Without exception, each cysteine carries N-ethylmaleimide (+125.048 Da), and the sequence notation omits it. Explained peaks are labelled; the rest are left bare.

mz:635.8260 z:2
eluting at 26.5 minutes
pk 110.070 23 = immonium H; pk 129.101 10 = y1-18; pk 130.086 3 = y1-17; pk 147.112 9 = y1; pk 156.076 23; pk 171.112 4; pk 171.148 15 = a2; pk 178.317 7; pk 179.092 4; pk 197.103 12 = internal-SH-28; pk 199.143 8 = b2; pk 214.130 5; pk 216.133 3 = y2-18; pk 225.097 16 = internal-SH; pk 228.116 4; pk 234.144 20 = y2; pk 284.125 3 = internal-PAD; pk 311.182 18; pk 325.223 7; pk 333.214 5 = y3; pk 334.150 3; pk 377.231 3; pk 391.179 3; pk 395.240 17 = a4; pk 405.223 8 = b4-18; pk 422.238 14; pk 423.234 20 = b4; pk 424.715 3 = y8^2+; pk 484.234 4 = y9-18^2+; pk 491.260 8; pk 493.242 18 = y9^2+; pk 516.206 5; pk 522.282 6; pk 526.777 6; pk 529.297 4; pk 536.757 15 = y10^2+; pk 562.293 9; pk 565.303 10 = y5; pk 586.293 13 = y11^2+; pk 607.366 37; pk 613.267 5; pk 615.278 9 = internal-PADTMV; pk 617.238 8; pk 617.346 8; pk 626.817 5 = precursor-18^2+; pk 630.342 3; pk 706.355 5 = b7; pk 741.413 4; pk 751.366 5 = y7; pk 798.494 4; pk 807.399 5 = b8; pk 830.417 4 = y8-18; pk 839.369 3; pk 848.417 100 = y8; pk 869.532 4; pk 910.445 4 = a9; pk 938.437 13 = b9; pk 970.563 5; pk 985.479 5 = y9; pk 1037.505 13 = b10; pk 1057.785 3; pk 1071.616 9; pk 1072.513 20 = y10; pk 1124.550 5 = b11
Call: VVSHPADTMVSK, 99%
Mass error: -1.0 ppm; Intensity explained: 65%; Observed mass: 1269.637 Da; Termini: one end was not made by the enzyme

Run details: Organisms in this study: Yarrowia lipolytica and Rhodotorula toruloides. Conditions of this sample: strain: IFO0880; material: cells; method: label-free data-dependent acquisition, Orbitrap Fusion Lumos. For digestion, trypsin was used. Method used for fragmentation: HCD.